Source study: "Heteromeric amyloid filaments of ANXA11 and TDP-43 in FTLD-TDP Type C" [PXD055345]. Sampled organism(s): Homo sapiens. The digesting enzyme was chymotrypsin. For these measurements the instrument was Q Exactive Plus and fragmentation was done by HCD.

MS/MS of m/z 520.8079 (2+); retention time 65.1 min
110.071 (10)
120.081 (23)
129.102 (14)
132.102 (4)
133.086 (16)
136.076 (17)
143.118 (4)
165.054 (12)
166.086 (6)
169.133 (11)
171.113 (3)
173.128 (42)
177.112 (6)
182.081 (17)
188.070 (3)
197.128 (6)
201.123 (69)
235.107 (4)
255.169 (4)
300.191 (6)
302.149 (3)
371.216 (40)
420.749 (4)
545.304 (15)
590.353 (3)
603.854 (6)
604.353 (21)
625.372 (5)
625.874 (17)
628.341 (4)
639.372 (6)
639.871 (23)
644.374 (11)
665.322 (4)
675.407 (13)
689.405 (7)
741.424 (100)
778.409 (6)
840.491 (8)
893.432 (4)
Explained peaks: 132.102: y1 | 545.304: y4 | 644.374: y5 | 741.424: y6 | 371.216: y6++ | 840.491: y7 | 420.749: y7++ | 201.123: b2 | 300.191: b3 | 173.128: a2 | 169.133: internal VP-CO | 197.128: internal VP
Sequences that fit:
* SLVPVQREL	0.99
PTMs: none
Theoretical neutral mass: 1039.6026 Da
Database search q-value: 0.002
Protein: Band 3 anion transport protein (SLC4A1, P02730)
Species: Homo sapiens
Residues the ladder does not order: S1-L2, Q6-E8